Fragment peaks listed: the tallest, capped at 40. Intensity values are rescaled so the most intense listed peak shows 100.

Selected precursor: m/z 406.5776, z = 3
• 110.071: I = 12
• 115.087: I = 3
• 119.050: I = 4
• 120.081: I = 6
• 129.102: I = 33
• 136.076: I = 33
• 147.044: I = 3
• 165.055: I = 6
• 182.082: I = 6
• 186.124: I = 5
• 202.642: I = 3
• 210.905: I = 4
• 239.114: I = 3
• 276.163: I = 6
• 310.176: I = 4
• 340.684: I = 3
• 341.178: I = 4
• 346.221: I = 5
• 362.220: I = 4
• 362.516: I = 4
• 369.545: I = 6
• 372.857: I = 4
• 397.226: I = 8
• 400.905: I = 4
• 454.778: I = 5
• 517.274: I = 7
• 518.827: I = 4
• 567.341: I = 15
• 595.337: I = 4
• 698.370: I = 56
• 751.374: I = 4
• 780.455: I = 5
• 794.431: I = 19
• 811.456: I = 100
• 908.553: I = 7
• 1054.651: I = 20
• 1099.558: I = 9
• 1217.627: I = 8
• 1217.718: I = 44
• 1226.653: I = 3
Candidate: RKFYKGKKY (prob. 98%)
PTMs: none; Chemical formula: C59H92N16O12; Monoisotopic mass: 1216.7081 Da; Matched intensity: 29%; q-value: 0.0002; Measured neutral mass: 1216.711 Da; Residues the ladder does not order: R1-Y4
Marked peaks: 120.081 -> F immonium, 136.076 -> Y immonium, 182.082 -> y1, 310.176 -> y2, 362.220 -> b5^2+, 400.905 -> precursor-17^3+, 454.778 -> b7^2+, 518.827 -> b8^2+, 567.341 -> a4, 595.337 -> b4, 780.455 -> b6, 908.553 -> b7, 1217.718 -> precursor

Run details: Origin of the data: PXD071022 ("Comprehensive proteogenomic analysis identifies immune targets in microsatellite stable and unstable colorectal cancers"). The analysed material came from Homo sapiens. The peptides were measured without protease digestion. Spectrometer: Orbitrap Ascend.